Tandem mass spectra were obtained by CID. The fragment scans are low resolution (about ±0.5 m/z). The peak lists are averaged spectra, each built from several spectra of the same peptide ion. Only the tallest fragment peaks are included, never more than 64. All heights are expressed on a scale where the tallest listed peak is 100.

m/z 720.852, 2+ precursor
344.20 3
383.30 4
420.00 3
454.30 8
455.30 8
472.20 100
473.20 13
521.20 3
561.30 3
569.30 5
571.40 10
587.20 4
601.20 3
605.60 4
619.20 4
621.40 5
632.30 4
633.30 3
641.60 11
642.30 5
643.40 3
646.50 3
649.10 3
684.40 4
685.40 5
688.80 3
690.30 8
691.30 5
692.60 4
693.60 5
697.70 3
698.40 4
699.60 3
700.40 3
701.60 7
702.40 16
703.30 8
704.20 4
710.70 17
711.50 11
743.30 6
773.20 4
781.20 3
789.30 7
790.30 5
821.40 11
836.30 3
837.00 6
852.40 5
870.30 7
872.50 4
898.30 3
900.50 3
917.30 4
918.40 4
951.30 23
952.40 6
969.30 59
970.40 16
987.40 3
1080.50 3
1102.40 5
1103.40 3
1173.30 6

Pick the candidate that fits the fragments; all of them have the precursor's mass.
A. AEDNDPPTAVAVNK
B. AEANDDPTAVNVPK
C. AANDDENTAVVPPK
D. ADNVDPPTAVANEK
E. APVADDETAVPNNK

Candidate E, APVADDETAVPNNK.

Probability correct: 99%
Annotation:
- y4, 472.20
- y5, 571.40
- y6, 642.30
- y7, 743.30
- y9, 987.40
- y10, 1102.40
- y11^2, 587.20
- b6, 569.30
- b9, 870.30
- b10, 969.30
- b8-H2O, 781.20
- b10-H2O, 951.30
- y4 isotope, 473.20
- b10-H2O isotope, 952.40
- y10 isotope, 1103.40